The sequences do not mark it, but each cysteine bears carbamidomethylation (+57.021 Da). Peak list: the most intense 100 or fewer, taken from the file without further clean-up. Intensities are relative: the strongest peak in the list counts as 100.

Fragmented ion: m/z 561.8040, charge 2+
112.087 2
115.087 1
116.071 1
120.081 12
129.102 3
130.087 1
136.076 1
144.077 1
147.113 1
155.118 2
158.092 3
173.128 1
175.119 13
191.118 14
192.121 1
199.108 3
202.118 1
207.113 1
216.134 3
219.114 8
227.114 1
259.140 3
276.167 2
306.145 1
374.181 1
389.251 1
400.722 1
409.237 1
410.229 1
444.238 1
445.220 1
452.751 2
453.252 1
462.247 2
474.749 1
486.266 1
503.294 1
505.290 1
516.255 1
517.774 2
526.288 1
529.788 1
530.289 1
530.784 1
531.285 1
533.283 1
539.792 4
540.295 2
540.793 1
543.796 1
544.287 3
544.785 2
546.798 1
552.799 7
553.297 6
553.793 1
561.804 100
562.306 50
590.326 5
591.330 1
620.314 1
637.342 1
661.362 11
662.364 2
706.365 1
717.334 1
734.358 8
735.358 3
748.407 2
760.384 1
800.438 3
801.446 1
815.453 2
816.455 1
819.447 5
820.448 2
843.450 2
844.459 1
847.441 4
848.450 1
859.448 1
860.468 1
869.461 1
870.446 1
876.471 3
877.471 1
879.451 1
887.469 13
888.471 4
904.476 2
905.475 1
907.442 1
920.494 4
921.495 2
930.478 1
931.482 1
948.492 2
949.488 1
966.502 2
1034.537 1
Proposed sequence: AFSRASNLTR
Confidence: high
PTMs: none
Formula: C47H79N17O15
Calculated monoisotopic mass: 1121.5942 Da
Share of listed intensity explained: 83%
Cleavages seen: 9 of 9
Measured neutral mass: 1121.593 Da
Order not fixed by the main ion series: none
Peak annotations: 112.087 = imm. R-NH3, 120.081 = imm. F, 158.092 = y1-NH3, 175.119 = y1, 191.118 = a2, 192.121 = a2 iso1, 219.114 = b2, 259.140 = y2-NH3, 276.167 = y2, 306.145 = b3, 389.251 = y3, 400.722 = y7-NH3^2, 409.237 = y7^2, 444.238 = b4-H2O, 445.220 = b4-NH3, 452.751 = y8^2, 453.252 = y8^2 iso1, 462.247 = b4, 474.749 = b9^2, 486.266 = y4-NH3, 503.294 = y4, 505.290 = a5, 516.255 = b5-NH3, 517.774 = y9-NH3^2, 526.288 = y9^2, 533.283 = b5, 552.799 = p-H2O^2, 553.297 = p-H2O^2 iso1, 553.793 = p-H2O^2 iso2, 561.804 = p^2, 562.306 = p^2 iso1, 590.326 = y5, 591.330 = y5 iso1, 620.314 = b6, 661.362 = y6, 662.364 = y6 iso1, 706.365 = a7, 717.334 = b7-NH3, 734.358 = b7, 735.358 = b7 iso1, 800.438 = y7-NH3, 801.446 = y7-NH3 iso1, 819.447 = a8, 820.448 = a8 iso1, 847.441 = b8, 848.450 = b8 iso1, 887.469 = y8-NH3, 888.471 = y8-NH3 iso1, 920.494 = a9, 921.495 = a9 iso1, 930.478 = b9-H2O, 931.482 = b9-H2O iso1, 948.492 = b9, 949.488 = b9 iso1, 1034.537 = y9-NH3

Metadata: Conditions of this sample: run type: standard. Fragmentation technique: HCD. Origin: chemical peptide synthesis.